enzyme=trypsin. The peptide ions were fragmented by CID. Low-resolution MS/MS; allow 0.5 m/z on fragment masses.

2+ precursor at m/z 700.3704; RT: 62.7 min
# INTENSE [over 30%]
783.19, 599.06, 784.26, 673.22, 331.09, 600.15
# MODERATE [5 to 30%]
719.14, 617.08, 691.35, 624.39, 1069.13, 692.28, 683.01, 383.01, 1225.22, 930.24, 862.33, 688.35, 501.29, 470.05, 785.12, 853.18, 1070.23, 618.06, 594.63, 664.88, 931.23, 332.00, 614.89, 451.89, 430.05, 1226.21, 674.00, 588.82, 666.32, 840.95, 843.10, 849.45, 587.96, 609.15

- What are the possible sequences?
  [Gln->pyro-Glu]-QLSASFPGQAVGVR (99%)

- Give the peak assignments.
  783.19 y8, 599.06 b6-18, 784.26 y8 13C, 331.09 y3, 600.15 b6-18 13C, 617.08 b6, 691.35 parent-18^2, 1069.13 b11, 383.01 b4, 1225.22 b13, 930.24 y9, 501.29 y5, 470.05 b5, 1070.23 b11 13C, 618.06 b6 13C, 931.23 y9 13C, 451.89 b5-18, 430.05 y4, 1226.21 b13 13C, 587.96 y12^2

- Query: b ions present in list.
  b4, b5, b6, b11 and b13.

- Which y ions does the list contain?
  y3, y4, y5, y8, y9 and y12.

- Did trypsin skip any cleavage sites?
  No, none.

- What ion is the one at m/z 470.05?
  The peak at m/z 470.05 comes from b5, that is, the first 5 residues (QLSAS), charge 1+.